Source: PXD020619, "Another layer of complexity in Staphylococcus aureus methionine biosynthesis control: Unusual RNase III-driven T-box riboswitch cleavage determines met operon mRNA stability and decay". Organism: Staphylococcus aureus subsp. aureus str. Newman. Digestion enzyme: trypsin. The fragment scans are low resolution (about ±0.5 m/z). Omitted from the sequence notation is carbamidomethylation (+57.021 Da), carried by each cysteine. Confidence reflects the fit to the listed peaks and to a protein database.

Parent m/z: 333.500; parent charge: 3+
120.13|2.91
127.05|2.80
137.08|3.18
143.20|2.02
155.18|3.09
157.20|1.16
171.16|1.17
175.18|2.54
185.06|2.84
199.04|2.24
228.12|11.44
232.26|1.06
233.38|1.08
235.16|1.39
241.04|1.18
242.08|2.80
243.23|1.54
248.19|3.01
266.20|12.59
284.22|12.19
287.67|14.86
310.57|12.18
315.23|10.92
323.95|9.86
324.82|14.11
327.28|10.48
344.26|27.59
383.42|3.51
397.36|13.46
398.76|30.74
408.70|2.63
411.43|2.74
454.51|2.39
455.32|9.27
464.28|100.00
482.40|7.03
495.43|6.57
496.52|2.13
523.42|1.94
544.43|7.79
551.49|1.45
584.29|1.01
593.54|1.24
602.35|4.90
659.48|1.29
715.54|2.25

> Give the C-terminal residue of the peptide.
Lysine, symbol K.

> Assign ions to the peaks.
y1+ +K[Label:13C(6)15N(2)] = 155.18, y2+ +E = 284.22, y3+ +L = 397.36, y4+ +F = 544.43, y5+ +D = 659.48, y6++ +H = 398.76, y7++ +M = 464.28, b4++ = 228.12, b5+ +F = 602.35, b6+ +L = 715.54, b2-H2O+ = 185.06, a2+ = 175.18, y2-H2O+ or y6+++ = 266.20, b4+ or y7-H2O++ = 455.32, F immonium = 120.13

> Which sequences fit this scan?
{"AMHDFLEK[Label:13C(6)15N(2)]": "high, 99%"}

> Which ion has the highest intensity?
The signal at m/z 464.28 is annotated y7++: the last 7 residues (MHDFLEK), charge 2+.

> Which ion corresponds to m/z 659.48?
You are looking at y5+ at m/z 659.48, which corresponds to the last 5 residues (DFLEK), charge 1+.